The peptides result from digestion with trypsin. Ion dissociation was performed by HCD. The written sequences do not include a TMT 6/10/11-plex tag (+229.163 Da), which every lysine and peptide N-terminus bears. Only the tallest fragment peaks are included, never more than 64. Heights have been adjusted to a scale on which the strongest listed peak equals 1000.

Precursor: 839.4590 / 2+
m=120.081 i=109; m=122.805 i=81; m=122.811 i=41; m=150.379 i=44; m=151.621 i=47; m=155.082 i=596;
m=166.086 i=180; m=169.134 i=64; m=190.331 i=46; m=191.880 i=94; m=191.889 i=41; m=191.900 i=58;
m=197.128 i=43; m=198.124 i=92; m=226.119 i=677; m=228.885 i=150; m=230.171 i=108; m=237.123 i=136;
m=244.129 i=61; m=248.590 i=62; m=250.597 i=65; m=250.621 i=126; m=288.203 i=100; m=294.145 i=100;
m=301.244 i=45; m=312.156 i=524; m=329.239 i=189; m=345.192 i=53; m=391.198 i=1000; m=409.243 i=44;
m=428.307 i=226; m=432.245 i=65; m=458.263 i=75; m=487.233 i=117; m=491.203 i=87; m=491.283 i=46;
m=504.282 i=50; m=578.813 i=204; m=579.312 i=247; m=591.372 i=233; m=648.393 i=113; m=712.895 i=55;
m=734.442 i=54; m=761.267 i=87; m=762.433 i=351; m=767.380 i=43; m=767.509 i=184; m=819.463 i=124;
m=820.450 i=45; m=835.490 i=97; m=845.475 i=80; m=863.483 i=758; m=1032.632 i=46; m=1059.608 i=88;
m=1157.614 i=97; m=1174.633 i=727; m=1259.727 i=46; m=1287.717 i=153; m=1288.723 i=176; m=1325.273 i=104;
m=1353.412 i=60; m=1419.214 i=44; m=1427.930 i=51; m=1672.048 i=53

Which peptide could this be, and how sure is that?
VVYGNTPVDLPGAF - 0.99

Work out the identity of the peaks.
120.081 is imm F; 155.082 is int PG; 166.086 is y1; 169.134 is int PV-CO; 197.128 is int PV; 226.119 is int PGA; 230.171 is tag ion; 237.123 is y2; 294.145 is y3; 301.244 is a1; 312.156 is int PVD; 329.239 is b1; 391.198 is y4; 428.307 is b2; 504.282 is y5; 579.312 is int PVDLPG; 591.372 is b3; 648.393 is b4; 734.442 is a5; 762.433 is b5; 835.490 is a6; 845.475 is b6-H2O; 863.483 is b6; 1059.608 is b8; 1157.614 is b9-NH3; 1174.633 is b9; 1259.727 is a10; 1287.717 is b10; 1288.723 is b10 isotope

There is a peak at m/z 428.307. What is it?
m/z 428.307 is assigned as b2, that is, the first 2 residues (VV), charge 1+.